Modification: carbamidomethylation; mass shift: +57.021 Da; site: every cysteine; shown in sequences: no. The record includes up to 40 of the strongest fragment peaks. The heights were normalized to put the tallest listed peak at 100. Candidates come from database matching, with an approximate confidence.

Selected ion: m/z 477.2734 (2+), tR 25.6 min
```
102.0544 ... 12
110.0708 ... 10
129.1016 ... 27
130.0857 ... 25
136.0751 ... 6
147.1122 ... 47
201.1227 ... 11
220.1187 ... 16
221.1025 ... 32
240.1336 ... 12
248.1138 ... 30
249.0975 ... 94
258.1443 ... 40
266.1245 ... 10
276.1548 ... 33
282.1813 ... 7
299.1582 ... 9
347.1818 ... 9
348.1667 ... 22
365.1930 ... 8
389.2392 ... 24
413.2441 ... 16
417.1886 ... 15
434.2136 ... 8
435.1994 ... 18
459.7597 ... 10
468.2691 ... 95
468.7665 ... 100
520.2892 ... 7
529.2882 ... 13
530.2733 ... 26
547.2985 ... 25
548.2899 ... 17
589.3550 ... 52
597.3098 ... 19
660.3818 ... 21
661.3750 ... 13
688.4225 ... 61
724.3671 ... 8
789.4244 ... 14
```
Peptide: QHVSIIEK
Estimated confidence: near certain, 99%
Intensity explained: 79% | Protein: Lanosterol 14-alpha demethylase (CYP51A1, Q16850) | Position in protein: 176-183 | Species: Homo sapiens | Order not shown by the fragments: S4-I5
Assigned peaks: 147.11 is y1 | 276.15 is y2 | 389.24 is y3 | 589.36 is y5 | 688.42 is y6 | 413.24 is y7++ | 266.12 is b2 | 365.19 is b3 | 129.10 is y1-H2O | 130.09 is y1-NH3 | 258.14 is y2-H2O | 248.11 is b2-H2O | 249.10 is b2-NH3 | 347.18 is b3-H2O | 348.17 is b3-NH3 | 434.21 is b4-H2O | 435.20 is b4-NH3 | 547.30 is b5-H2O | 660.38 is b6-H2O | 789.42 is b7-H2O | 468.27 is parent-H2O++ | 201.12 is SI internal | 102.05 is imm(E) | 110.07 is imm(H) | 468.77 is parent-H2O++ isotope

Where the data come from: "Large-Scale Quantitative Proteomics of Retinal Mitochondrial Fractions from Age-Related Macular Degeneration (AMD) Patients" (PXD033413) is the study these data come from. Sample: Homo sapiens. Peptides were produced with trypsin as the protease. Analysis was carried out on Orbitrap Fusion Lumos.